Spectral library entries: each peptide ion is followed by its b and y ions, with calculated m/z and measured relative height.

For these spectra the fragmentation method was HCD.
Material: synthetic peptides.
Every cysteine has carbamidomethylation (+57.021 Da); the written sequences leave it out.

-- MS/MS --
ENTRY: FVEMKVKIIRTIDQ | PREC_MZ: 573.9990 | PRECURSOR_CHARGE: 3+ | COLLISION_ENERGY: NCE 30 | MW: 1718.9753
(147.076,18) "y1"
(247.144,22) "b2"
(262.103,7) "y2"
(376.187,6) "b3"
(493.803,3) "y8++"
(507.227,1) "b4"
(543.338,1) "y9++"
(607.385,10) "y10++"
(622.881,1) "b10++"
(632.336,6) "y5"
(672.905,19) "y11++"
(673.405,13) "b11++"
(729.947,6) "b12++"
(734.391,3) "b6"
(737.427,100) "y12++"
(745.420,16) "y6"
(786.961,35) "y13++"
(787.460,52) "b13++"
(858.504,13) "y7"
(986.599,11) "y8"
(1085.668,6) "y9"
(1213.763,1) "y10"

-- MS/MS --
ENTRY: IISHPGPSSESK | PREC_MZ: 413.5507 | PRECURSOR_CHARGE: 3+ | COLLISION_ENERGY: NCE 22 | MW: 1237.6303
(147.113,1) "y1"
(227.175,11) "b2"
(234.145,8) "y2"
(303.174,3) "b6++"
(317.656,3) "y6++"
(394.693,27) "y8++"
(451.266,4) "b4"
(463.222,9) "y9++"
(506.738,100) "y10++"
(537.251,2) "y5"
(563.280,97) "y11++"
(634.304,6) "y6"
(691.326,5) "y7"
(788.378,47) "y8"

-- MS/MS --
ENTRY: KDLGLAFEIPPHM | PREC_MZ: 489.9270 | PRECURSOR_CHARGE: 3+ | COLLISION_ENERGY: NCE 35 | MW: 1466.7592
(150.058,5) "y1"
(241.115,18) "y4++"
(244.129,5) "b2"
(287.117,28) "y2"
(297.657,1) "y5++"
(299.682,1) "b6++"
(357.213,4) "b3"
(384.170,20) "y3"
(414.235,3) "b4"
(481.223,100) "y4"
(527.319,13) "b5"
(594.307,10) "y5"
(598.356,29) "b6"
(723.349,2) "y6"
(745.424,12) "b7"
(874.467,17) "b8"

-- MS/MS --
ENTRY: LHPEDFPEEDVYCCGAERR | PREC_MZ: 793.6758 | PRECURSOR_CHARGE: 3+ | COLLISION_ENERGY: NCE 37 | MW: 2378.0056
(166.114,3) "y2++"
(175.119,27) "y1"
(251.150,100) "b2"
(331.220,12) "y2"
(454.695,2) "y7++"
(536.227,4) "y8++"
(585.761,31) "y9++"
(643.274,6) "y10++"
(707.796,8) "y11++"
(739.341,2) "b6"
(748.352,2) "y6"
(772.317,2) "y12++"
(816.338,1) "b13++"
(820.843,28) "y13++"
(894.377,47) "y14++"
(908.383,3) "y7"
(951.891,9) "y15++"
(1016.412,5) "y16++"
(1064.939,26) "y17++"
(1071.446,3) "y8"
(1170.514,6) "y9"
(1209.506,1) "b10"
(1285.541,1) "y10"
(1640.679,1) "y13"